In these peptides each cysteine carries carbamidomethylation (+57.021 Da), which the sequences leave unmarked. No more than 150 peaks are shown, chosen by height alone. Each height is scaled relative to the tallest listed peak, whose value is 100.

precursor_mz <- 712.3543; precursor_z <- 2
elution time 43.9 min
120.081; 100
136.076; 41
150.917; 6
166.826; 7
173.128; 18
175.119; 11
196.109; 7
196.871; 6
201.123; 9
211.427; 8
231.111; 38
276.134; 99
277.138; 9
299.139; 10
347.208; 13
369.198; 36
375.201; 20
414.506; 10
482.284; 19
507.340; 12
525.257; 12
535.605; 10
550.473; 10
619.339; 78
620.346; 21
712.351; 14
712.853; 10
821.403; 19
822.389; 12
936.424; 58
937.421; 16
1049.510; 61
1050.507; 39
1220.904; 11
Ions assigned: immonium F at 120.08 | y1 at 175.12 | b3 at 276.13 | b3+i at 277.14 | a4 at 347.21 | y3 at 369.20 | b4 at 375.20 | y4 at 482.28 | y9^2 at 525.26 | y5 at 619.34 | y5+i at 620.35 | p^2 at 712.35 | p^2+i at 712.85 | y7 at 821.40 | y8 at 936.42 | y8+i at 937.42 | y9 at 1049.51 | y9+i at 1050.51
Likeliest peptide: GAFVIDSDHLGHR (0.99)
Monoisotopic mass: 1422.7004 Da; Error: -4.5 ppm; Intensity explained: 75%; Observed mass: 1422.694 Da

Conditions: The specimen is from Homo sapiens. Frag. method: HCD.